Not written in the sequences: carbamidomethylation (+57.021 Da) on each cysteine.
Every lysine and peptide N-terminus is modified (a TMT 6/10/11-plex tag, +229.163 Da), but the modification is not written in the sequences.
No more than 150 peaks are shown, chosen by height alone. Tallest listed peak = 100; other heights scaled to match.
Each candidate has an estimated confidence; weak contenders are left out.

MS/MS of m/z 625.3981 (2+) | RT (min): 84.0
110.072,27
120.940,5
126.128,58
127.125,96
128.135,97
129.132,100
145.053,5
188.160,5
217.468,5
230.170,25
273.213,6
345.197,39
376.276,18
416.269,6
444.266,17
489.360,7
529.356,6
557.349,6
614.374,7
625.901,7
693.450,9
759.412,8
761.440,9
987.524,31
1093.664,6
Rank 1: DVLGFLK
Reliability: 99%
PTMs: only the fixed ones
Calculated monoisotopic mass: 1248.7848 Da
Precursor error: -2.5 ppm
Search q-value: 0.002
From protein: 26S proteasome non-ATPase regulatory subunit 13 (psmd13, Q7ZU69)
Protein positions: 3-9
Species: Danio rerio
Observed mass: 1248.782 Da
Assigned peaks: y1 (376.276), y2 (489.360), y4 (693.450), b1 (345.197), b2 (444.266), b3 (557.349), b4 (614.374), b5 (761.440), a2 (416.269), a3 (529.356), tag ion (230.170), reporter (126.128), reporter (127.125), reporter (128.135), reporter (129.132)

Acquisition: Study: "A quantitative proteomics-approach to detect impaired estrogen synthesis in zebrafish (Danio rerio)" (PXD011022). Organism: Danio rerio. Sample details: material: testis; time: 21 days exposure. The sample was digested using trypsin. The mass spectrometer used for acquisition was Q Exactive.